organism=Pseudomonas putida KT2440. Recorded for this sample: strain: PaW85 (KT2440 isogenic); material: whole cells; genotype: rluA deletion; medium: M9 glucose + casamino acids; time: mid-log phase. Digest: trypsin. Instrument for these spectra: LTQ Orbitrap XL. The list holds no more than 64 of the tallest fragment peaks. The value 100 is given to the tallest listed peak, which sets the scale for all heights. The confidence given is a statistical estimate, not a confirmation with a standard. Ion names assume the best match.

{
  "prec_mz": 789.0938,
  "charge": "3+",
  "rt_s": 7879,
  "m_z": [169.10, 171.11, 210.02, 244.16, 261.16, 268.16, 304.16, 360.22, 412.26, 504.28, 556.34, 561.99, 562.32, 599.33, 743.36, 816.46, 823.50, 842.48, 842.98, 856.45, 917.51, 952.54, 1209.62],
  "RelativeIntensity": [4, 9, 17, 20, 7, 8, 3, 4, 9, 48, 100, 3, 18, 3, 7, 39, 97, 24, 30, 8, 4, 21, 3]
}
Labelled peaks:
y2 +NK	261.16
y3 +V	360.22
y5 +PV	556.34
y8 +PAV	823.50
y8^2+	412.26
y9 +E	952.54
b7	743.36
b8 +L	856.45
int. PA	169.10
int. AV	171.11
int. PAV	268.16
Peptide: VTQQSAQLTQQSLEPAVPVVNK (0.90)
Chemical formula: C102H173N29O35
Calculated monoisotopic mass: 2364.2649 Da
Mass error: -2.2 ppm
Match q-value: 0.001
Taxon: Pseudomonas putida
Neutral mass: 2364.260 Da
Residues whose order the peaks leave open: V1-Q7, T9-L13, P15-V17, P18-V19, N21-K22